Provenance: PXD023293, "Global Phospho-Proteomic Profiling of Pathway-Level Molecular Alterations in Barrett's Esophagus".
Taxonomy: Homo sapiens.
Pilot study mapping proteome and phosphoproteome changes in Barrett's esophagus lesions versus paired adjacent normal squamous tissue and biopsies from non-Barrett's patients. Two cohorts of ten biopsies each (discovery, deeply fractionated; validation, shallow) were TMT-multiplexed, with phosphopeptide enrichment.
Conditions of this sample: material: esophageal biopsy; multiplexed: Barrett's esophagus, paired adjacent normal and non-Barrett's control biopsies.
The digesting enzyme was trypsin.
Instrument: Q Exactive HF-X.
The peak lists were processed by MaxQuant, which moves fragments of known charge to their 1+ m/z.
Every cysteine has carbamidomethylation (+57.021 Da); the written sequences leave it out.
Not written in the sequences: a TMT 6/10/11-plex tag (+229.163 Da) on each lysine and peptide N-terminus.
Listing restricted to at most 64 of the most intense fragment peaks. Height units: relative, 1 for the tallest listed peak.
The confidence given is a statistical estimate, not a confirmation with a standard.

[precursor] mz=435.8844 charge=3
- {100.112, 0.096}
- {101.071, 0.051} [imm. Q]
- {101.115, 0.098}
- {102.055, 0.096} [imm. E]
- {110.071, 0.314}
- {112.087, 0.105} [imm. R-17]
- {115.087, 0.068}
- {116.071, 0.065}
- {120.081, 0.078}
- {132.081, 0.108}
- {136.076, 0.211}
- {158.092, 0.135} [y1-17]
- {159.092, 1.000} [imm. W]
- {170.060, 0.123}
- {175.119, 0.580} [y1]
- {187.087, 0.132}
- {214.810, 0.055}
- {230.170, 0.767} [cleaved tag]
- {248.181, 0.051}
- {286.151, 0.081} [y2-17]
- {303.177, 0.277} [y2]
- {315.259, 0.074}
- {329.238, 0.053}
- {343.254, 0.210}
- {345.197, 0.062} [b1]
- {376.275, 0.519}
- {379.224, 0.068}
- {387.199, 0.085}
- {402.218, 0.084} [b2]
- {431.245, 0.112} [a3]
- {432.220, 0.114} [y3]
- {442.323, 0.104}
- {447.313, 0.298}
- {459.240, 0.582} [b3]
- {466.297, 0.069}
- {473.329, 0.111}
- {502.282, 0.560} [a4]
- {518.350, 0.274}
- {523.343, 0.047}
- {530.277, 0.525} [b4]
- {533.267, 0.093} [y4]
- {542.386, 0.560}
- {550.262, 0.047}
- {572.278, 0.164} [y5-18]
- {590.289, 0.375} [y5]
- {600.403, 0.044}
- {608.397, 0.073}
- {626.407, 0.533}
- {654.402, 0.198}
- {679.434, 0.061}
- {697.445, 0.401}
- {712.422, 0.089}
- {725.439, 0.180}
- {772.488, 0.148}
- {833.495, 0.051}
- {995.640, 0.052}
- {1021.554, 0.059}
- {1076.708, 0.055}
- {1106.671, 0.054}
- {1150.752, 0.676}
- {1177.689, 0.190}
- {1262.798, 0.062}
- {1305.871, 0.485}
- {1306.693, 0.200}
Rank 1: DGGAWGTEQR
Confidence: near certain
Also possible: none found
Mods: only the fixed ones
Matched intensity: 43%
Protein: Galectin-1 (LGALS1, P09382)
Organism: Homo sapiens
Precursor neutral mass: 1304.631 Da
Order not shown by the fragments: none